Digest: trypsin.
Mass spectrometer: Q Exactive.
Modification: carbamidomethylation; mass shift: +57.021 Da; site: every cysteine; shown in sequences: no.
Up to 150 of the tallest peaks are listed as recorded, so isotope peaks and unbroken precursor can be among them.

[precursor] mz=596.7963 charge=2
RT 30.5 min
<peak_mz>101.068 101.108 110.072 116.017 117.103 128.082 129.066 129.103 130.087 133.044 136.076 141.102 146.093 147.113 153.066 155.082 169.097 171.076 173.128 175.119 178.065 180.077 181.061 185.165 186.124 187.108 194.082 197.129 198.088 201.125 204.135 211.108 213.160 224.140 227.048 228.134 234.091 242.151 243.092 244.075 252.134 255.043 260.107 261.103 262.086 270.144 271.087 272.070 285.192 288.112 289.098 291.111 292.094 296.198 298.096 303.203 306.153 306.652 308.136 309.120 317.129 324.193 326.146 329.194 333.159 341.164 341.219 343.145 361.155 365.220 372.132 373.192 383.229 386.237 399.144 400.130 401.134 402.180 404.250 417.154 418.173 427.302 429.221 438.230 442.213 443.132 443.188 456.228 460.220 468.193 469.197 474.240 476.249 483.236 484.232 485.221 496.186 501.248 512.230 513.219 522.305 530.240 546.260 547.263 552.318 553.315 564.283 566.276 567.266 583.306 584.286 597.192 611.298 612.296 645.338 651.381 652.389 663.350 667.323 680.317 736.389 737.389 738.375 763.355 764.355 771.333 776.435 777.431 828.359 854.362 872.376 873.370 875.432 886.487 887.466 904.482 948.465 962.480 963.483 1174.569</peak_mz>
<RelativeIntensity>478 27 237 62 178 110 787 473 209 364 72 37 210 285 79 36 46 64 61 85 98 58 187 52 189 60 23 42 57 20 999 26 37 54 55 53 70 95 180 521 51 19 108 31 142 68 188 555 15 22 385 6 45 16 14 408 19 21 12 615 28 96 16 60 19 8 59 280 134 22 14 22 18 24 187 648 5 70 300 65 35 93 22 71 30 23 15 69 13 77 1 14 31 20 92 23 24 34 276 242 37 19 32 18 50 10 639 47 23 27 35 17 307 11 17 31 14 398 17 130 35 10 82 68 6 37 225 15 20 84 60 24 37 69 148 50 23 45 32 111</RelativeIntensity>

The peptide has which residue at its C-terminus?
Lysine, symbol K.

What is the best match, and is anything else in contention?
QCQLVCTVGK, confident

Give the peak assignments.
imm K 101.108, y1-H2O+ 129.103, y1-NH3+ 130.087, imm C(cam) 133.044, y1+ 147.113, internal TV-CO 173.128, internal LV-CO 185.165, y2-H2O+ 186.124, y2-NH3+ 187.108, internal TV 201.125, y2+ 204.135, internal LV 213.160, internal CT-CO 234.091, internal QL 242.151, internal CT-H2O 244.075, internal VC 260.107, a2+ 261.103, internal CT 262.086, b2-H2O+ 271.087, b2-NH3+ 272.070, y3-H2O+ 285.192, b2+ 289.098, y3+ 303.203, internal QLV 341.219, internal VCT-H2O 343.145, internal VCT 361.155, internal LVC 373.192, y4-H2O+ 386.237, b3-H2O+ 399.144, b3-NH3+ 400.130, b3-NH3+ iso1 401.134, internal CQL 402.180, y4+ 404.250, b3+ 417.154, internal CTVG 418.173, internal VCTV 460.220, internal LVCT 474.240, internal CQLV 501.248, b4-H2O+ 512.230, b4+ 530.240, y5+ 564.283, b5-H2O+ 611.298, y6-H2O+ 645.338, y6+ 663.350, b6-H2O+ 771.333, y7+ 776.435, b7-H2O+ 872.376, y8-H2O+ 886.487, y8-NH3+ 887.466

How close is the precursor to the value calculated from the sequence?
The error is +3.4 ppm, given a calculated m/z of 596.7943.

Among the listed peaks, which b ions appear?
b2, b3 and b4.

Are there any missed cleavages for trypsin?
It has none.